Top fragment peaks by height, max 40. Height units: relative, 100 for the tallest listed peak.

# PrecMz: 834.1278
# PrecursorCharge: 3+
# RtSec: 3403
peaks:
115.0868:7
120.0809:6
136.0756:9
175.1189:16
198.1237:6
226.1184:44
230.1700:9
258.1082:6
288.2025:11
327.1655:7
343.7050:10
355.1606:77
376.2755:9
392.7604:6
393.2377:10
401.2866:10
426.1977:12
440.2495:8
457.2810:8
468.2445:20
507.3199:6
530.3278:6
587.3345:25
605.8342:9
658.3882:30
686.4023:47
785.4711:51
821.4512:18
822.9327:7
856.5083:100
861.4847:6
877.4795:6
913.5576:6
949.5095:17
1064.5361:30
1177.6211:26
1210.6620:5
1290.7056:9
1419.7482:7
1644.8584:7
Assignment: (tmt)-SVGNVVAPQEIIDQYGAEILR
Reliability: 0.99
Elemental formula: C108[13C]4H183N28[15N]O35
Calculated monoisotopic mass: 2499.3536 Da
Mass error: +3.2 ppm
Bond coverage: 15 of 20
Protein: Isoleucine--tRNA ligase (ileS, A0A6P1ZMJ1)
Protein's organism: Oceanidesulfovibrio marinus
Residues the ladder does not order: S1-N4, P8-Q9, G16-A17
Peak identities: {"175.1189": "y1", "288.2025": "y2", "401.2866": "y3", "530.3278": "y4", "658.3882": "y6", "821.4512": "y7", "949.5095": "y8", "1064.5361": "y9", "1177.6211": "y10", "1290.7056": "y11", "1419.7482": "y12", "1644.8584": "y14", "822.9327": "y14++", "587.3345": "b4", "686.4023": "b5", "785.4711": "b6", "856.5083": "b7", "1210.6620": "b10", "198.1237": "internal-PQ-CO", "226.1184": "internal-PQ", "258.1082": "internal-QE", "355.1606": "internal-PQE", "426.1977": "internal-APQE", "468.2445": "internal-PQEI", "136.0756": "Imm-Y", "230.1700": "whole tag"}

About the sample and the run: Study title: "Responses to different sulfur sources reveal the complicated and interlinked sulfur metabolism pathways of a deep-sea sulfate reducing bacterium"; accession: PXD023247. The origin of the sample is Oceanidesulfovibrio marinus. The sample: run type: fraction series; strain: CS1; material: cells. The digestion used trypsin. MS/MS on Q Exactive Plus, fragmentation by HCD.